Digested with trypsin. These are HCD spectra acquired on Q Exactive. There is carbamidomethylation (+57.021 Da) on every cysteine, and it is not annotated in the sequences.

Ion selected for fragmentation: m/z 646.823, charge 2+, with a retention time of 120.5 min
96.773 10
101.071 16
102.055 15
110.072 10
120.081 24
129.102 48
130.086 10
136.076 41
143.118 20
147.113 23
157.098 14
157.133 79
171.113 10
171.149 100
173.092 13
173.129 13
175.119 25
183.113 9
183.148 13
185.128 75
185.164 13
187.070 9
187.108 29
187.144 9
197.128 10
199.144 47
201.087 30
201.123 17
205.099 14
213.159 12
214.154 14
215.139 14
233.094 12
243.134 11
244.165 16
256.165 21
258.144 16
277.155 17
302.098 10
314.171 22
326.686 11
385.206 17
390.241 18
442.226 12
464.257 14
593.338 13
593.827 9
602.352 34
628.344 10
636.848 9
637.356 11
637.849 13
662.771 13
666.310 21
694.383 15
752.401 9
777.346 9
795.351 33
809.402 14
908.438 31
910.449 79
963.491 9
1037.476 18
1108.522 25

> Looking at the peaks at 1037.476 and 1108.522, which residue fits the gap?
Taking the difference yields 71.046, in agreement with alanine (A), residue mass 71.037.

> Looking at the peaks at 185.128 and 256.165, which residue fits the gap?
Measured gap 71.037 versus residue mass 71.037: a match to alanine (A).

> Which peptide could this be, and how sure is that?
1. ALAELESDGLM(+15.99)K - 99%

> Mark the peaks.
- y1, 147.113
- y4, 464.257
- y6, 666.310
- y7, 795.351
- y8, 908.438
- y9, 1037.476
- y10, 1108.522
- b2, 185.128
- b3, 256.165
- b4, 385.206
- y1-H2O, 129.102
- y1-NH3, 130.086
- y7-H2O, 777.346
- a2, 157.133
- LAE internal, 314.171
- imm E, 102.055

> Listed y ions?
y1, y4, y6, y7, y8, y9 and y10.